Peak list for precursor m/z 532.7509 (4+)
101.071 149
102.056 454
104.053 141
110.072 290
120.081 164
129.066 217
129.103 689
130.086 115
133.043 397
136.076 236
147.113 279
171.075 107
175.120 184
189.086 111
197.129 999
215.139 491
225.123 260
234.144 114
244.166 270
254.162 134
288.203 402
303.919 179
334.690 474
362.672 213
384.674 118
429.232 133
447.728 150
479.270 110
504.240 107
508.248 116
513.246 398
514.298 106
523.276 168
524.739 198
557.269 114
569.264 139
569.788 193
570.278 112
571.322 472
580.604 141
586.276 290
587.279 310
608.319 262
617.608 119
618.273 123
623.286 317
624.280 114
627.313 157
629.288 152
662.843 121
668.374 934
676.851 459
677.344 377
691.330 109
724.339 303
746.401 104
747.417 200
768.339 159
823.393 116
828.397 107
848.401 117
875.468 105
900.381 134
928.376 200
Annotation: 147.113 = y1 +K, 234.144 = y2 +S, 587.279 = y5 +SEH, 724.339 = y6 +H, 362.672 = y6^2+, 447.728 = y8^2+ +AV, 513.246 = y9^2+ +M, 569.788 = y10^2+ +L, 691.330 = y12^2+ +NE, 557.269 = y14^3+ +C[Carbamidomethyl]K, 586.276 = y15^3+ +S, 629.288 = y16^3+ +E, 129.103 = y1-H2O, 130.086 = y1-NH3, 569.264 = y5-H2O, 504.240 = y9-H2O^2+, 225.123 = b2-H2O, 102.056 = a1, 215.139 = a2, 104.053 = imm M, 110.072 = imm H, 133.043 = imm C(cam)
Putative peptide: EIESC[Carbamidomethyl]KNELMAVHSEHSK, high, 99%
Calculated monoisotopic mass: 2126.9725 Da
Precursor mass error: +0.9 ppm
Cleavages seen: 11 of 17
Protein match: GRIP and coiled-coil domain-containing protein 2 (Gcc2, Q8CHG3)
Location: 129-146
Species: Mus musculus
Further peaks fit a co-eluting peptide: RPPQEC[Carbamidomethyl]C[Carbamidomethyl]PPELGR (3+, m/z 532.59): 175.120 = y1, 254.162 = b2, 479.270 = b4, 571.322 = y5, 608.319 = b5, 668.374 = y6, 928.376 = b7

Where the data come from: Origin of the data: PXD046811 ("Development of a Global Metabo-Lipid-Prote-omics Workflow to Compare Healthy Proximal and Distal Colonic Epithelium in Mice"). This sample is of Mus musculus origin. Enzyme used for proteolysis: trypsin. Tandem mass spectra were obtained on Q Exactive HF-X by means of HCD fragmentation.